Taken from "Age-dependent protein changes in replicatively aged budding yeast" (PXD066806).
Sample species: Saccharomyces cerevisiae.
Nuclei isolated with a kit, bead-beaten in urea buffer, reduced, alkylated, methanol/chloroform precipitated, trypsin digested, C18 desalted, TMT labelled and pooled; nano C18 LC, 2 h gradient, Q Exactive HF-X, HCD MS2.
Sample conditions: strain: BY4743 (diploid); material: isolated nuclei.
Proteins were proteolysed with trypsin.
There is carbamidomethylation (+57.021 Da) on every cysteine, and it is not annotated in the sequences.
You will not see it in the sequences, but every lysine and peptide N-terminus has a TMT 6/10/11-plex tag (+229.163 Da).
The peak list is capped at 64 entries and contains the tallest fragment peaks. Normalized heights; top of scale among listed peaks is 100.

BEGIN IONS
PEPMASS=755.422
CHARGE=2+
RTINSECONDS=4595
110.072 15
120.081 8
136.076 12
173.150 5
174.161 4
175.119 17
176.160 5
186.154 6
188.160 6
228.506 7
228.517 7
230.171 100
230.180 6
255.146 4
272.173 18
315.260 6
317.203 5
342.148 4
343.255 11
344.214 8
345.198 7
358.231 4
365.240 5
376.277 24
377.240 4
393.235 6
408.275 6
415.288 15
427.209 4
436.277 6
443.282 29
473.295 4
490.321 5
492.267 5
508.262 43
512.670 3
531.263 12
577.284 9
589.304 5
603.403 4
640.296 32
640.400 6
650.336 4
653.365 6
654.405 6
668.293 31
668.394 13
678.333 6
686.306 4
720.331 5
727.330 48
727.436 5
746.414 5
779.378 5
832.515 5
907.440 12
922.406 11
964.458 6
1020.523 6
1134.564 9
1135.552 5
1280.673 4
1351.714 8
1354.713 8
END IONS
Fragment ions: 120.08 (Imm-F); 230.17 (whole tag); 317.20 (a1+); 345.20 (b1+); 376.28 (y1+); 473.30 (y2-NH3+); 490.32 (y2+); 531.26 (b3+); 603.40 (y3+); 650.34 (a4+); 678.33 (b4+); 746.41 (p-H2O++); 779.38 (b5+); 832.52 (y5+); 907.44 (b6+); 1020.52 (b7+); 1134.56 (b8+)
First choice: DGEFTQLNK, secure
Modifications: only the fixed ones; Calculated monoisotopic mass: 1508.8241 Da; Explained intensity: 31%; Protein's organism: Saccharomyces cerevisiae